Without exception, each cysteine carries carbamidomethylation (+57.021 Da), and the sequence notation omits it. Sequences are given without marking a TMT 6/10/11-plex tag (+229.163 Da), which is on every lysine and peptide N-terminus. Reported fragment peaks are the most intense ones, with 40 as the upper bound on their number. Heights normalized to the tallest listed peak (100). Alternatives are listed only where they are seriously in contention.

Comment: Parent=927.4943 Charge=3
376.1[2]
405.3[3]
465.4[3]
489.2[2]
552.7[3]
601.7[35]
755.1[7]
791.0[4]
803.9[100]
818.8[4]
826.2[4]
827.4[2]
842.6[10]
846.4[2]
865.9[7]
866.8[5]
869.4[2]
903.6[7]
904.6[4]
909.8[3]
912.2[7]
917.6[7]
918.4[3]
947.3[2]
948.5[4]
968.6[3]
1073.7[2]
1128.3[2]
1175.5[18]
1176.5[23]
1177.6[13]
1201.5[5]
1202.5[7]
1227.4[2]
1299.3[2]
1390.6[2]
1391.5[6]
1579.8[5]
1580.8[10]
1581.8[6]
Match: VPPPPETPMPPPLPPT[+79.9663]PDQVIVR
Assignment confidence: 0.90
Modified residues: phosphorylation on T16 | Error: +0.9 ppm | Share of listed intensity explained: 53% | Backbone bonds with an ion: 5 of 22 | Source protein: Splicing factor 3A subunit 1 (SF3A1, Q15459) | Location: 368-390 | Species: Homo sapiens | Residues the ladder does not order: V1-E6, P8-M9, P10-L13, P14-T16, P17-R23
Peaks accounted for:
  803.9 y14^2
  601.7 y10^2
  1175.5 b9
  917.6 y16^2
  1579.8 b13
  1201.5 y10
  826.2 y7
  827.4 y7 iso1
  846.4 b6
  947.3 b7

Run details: Taxonomy: Homo sapiens. The study examines how short (3 h) amino acid withdrawal remodels the phosphoproteome of cytosolic and nuclear fractions of HEK293T cells. Fractionated samples from fed and starved cells were combined by TMT labelling, enriched for phosphopeptides and split into high-pH fractions. Conditions of this sample: strain: HEK293T; material: cells; extract: phosphopeptide enrichment (Fe-NTA); fraction: 6. Digest: trypsin. Fragment spectra were generated by CID and measured on Orbitrap Fusion Lumos. The fragment scans are low resolution (about ±0.5 m/z).